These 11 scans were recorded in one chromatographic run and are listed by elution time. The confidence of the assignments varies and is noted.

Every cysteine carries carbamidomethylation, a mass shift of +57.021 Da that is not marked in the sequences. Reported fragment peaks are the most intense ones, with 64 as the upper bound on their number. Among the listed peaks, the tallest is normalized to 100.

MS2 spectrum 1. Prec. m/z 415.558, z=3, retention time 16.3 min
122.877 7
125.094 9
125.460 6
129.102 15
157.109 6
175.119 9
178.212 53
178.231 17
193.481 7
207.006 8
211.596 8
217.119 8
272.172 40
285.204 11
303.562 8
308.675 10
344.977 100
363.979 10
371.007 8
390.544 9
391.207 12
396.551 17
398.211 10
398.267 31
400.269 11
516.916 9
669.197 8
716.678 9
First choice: KK[+114.0429]EESEKPR [80%] / KKEESEK[+114.0429]PR [10%] / K[+114.0429]KEESEKPR [5%]
The fragments leave the site open.
Organism: Homo sapiens; Observed mass: 1243.652 Da
Assigned peaks, assuming the first: y1-H2O+ 157.109, y1+ 175.119, y2+ 272.172, y5++ 308.675, y3+ 400.269

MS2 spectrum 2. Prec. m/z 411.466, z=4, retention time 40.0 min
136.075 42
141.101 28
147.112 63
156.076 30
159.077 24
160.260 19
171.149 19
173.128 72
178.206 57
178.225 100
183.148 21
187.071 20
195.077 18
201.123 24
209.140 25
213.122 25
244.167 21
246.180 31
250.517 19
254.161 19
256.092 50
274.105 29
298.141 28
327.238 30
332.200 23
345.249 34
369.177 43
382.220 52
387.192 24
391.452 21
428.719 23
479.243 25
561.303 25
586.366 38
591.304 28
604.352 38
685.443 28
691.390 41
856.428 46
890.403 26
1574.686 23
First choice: DASLVVTTSGDHK[+114.0429]AK [90%]
Backbone bonds with an ion: 6 of 14; Organism: Homo sapiens; Observed mass: 1641.835 Da
Assigned peaks: y1+ 147.112, a2+ 159.077, b2+ 187.071, y2-NH3+ 201.123, b3-H2O+ 256.092, b3+ 274.105, b4-H2O+ 369.177, b4+ 387.192, y7++ 428.719, y8++ 479.243, y7+ 856.428

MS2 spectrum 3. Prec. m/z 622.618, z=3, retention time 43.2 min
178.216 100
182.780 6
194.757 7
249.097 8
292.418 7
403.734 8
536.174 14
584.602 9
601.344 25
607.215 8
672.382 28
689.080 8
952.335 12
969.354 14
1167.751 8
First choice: [-17.0265]-QHGDDASEEK[+114.0429]AANQIR [90%]
Backbone bonds with an ion: 6 of 15; Organism: Homo sapiens; Observed mass: 1864.832 Da
Assigned peaks: b2+ 249.097, b5+ 536.174, y5+ 601.344, b6+ 607.215, y6+ 672.382, b9+ 952.335

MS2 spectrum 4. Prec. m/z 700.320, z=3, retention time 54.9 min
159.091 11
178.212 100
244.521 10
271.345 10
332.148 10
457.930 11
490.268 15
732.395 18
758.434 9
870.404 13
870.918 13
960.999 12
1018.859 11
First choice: ESCVFHQGCYVK[+114.0429]DLSR [60%]
Observed mass: 2097.938 Da
Assigned peaks: y4+ 490.268, y5+ 732.395

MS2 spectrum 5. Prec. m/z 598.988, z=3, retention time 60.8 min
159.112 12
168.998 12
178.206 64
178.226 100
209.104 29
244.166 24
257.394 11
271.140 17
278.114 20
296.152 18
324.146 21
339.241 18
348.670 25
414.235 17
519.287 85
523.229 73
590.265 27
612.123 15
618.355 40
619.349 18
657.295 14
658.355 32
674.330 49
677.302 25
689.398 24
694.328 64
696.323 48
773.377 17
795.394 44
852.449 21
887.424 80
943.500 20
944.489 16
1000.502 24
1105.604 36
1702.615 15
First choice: VSNFK[+114.0429]PGVYAVSVTGR [90%]
Backbone bonds with an ion: 5 of 15; Organism: Homo sapiens; Observed mass: 1793.942 Da
Assigned peaks: a2+ 159.112, y5+ 519.287, y6+ 618.355, y7+ 689.398, y8+ 852.449, b8+ 943.500, y11+ 1105.604

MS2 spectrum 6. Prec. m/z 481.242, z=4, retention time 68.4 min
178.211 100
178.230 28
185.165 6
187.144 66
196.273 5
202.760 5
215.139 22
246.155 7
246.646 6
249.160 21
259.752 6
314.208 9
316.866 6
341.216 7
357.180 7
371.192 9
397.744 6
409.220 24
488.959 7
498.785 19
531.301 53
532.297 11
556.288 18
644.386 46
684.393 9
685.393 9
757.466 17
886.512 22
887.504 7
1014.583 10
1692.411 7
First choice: YIDDK[+114.0429]DVFQKFYAR [65%] / YIDDKDVFQK[+114.0429]FYAR [25%]
The fragments leave the site open.
Organism: Homo sapiens; Observed mass: 1920.939 Da
Assigned peaks, assuming the first: y2+ 246.155, a2+ 249.160, y3+ 409.220, y4+ 556.288, y5+ 684.393

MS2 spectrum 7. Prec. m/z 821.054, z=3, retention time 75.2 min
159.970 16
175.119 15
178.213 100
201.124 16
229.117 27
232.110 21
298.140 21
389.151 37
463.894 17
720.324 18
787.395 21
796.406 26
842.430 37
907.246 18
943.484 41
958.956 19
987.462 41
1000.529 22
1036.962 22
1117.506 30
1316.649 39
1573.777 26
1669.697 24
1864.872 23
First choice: VECVGDDIAWMK[+114.0429]FDAQGHLR [90%]
Backbone bonds with an ion: 9 of 19; Organism: Homo sapiens; Observed mass: 2460.140 Da
Assigned peaks: y1+ 175.119, a2+ 201.124, b2+ 229.117, b3+ 389.151, y12++ 787.395, y7+ 796.406, y8+ 943.484, y15++ 958.956, y16++ 987.462, y10+ 1316.649, y12+ 1573.777

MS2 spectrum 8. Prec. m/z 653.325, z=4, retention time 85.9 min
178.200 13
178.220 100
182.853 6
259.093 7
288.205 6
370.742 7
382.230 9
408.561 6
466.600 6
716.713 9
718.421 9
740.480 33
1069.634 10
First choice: MVQQCCTYVEEITDLPIK[+114.0429]LR [60%]
Observed mass: 2609.271 Da
Assigned peaks: y2+ 288.205, y5++ 370.742, y5+ 740.480, y8+ 1069.634

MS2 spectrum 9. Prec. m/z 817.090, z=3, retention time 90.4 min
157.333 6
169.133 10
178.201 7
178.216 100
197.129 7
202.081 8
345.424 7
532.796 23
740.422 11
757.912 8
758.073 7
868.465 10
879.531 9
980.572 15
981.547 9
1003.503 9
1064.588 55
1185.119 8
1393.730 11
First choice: LSCQNLGAVLDDVPVQGFFK[+114.0429]K [50%] / LSCQNLGAVLDDVPVQGFFKK[+114.0429] [10%]
The fragments leave the site open.
Observed mass: 2448.248 Da
Assigned peaks, assuming the first: y8++ 532.796, y6+ 868.465, y8+ 1064.588, y11+ 1393.730

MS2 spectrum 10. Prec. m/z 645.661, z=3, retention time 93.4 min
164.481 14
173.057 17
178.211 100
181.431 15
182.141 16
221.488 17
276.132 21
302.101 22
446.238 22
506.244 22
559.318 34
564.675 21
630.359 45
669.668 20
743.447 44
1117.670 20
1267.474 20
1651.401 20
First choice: DGEFQELMK[+114.0429]LALNQGK [90%]
Backbone bonds with an ion: 6 of 15; Organism: Homo sapiens; Observed mass: 1933.961 Da
Assigned peaks: b2+ 173.057, b3+ 302.101, y4+ 446.238, y5+ 559.318, y6+ 630.359, y7+ 743.447

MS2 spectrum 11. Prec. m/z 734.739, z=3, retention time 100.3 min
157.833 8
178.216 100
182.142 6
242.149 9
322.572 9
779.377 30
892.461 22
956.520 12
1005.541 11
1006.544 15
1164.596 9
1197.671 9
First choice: [-17.0265]-QLAAK[+114.0429]LAYLQILSEETSVK [60%]
Observed mass: 2201.195 Da
Assigned peaks: y7+ 779.377, y8+ 892.461, b8+ 956.520, y9+ 1005.541, b10+ 1197.671

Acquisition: The sample comes from Homo sapiens. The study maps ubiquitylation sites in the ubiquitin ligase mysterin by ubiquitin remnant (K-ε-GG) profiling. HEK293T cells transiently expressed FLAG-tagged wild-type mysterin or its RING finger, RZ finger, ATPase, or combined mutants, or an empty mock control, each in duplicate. Conditions of this sample: strain: HEK293T; material: cells; genotype: mysterin wild type overexpression; extract: K-ε-GG ubiquitin remnant peptide enrichment. The digesting enzyme was trypsin. The instrument was Orbitrap Fusion Lumos, and the fragmentation method was HCD.